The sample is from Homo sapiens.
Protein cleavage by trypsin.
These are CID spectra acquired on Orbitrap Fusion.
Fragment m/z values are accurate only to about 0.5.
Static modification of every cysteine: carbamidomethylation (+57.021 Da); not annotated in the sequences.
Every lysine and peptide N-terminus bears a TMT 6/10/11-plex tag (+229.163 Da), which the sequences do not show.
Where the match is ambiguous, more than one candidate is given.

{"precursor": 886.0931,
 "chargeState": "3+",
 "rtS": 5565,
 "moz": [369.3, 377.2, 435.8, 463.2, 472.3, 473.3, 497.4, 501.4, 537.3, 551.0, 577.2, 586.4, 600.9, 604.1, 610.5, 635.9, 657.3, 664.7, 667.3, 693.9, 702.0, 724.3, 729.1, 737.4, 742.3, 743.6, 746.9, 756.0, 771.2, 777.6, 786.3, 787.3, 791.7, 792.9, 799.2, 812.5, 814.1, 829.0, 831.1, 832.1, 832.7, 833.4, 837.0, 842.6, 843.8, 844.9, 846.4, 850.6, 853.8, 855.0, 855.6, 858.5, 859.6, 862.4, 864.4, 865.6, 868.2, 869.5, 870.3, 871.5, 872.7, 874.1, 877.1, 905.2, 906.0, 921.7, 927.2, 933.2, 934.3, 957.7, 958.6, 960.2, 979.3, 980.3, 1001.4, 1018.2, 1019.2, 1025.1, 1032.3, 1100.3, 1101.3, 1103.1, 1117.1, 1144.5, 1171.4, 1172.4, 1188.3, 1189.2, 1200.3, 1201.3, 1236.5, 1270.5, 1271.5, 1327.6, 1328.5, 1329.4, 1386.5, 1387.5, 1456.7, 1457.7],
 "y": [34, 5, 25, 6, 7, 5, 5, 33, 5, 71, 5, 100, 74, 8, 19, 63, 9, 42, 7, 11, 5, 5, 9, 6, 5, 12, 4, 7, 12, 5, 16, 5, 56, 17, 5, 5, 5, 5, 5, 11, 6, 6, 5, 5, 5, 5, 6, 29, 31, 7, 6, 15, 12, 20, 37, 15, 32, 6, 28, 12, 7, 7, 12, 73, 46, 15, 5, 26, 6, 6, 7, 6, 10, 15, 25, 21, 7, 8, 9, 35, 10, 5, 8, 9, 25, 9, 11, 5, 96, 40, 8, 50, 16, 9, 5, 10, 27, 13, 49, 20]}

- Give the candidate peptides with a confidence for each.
  QNPSDVMVAVGEPAVM[Oxidation]ECQPPR
Conf.: confident, 99%

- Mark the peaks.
  369.3 → y3
657.3 → y5
786.3 → y6
933.2 → y7
1032.3 → y8
1200.3 → y10
600.9 → y10++
1329.4 → y11
1386.5 → y12
693.9 → y12++
743.6 → y13++
472.3 → b2
771.2 → b5
870.3 → b6
435.8 → b6++
1001.4 → b7
1100.3 → b8
1171.4 → b9
586.4 → b9++
1270.5 → b10
635.9 → b10++
1327.6 → b11
664.7 → b11++
1456.7 → b12
729.1 → b12++
862.4 → b15++
1144.5 → b19++
787.3 → y6 isotope
871.5 → b6 isotope
934.3 → y7 isotope
1101.3 → b8 isotope
1172.4 → b9 isotope
1201.3 → y10 isotope
1271.5 → b10 isotope
1328.5 → b11 isotope
1387.5 → y12 isotope
1457.7 → b12 isotope

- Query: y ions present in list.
  y3, y5, y6, y7, y8, y10, y11, y12 and y13.

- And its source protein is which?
  Roundabout homolog 1 (ROBO1, Q9Y6N7), residues 174 to 195.

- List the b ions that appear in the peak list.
  b2, b5, b6, b7, b8, b9, b10, b11, b12, b15 and b19.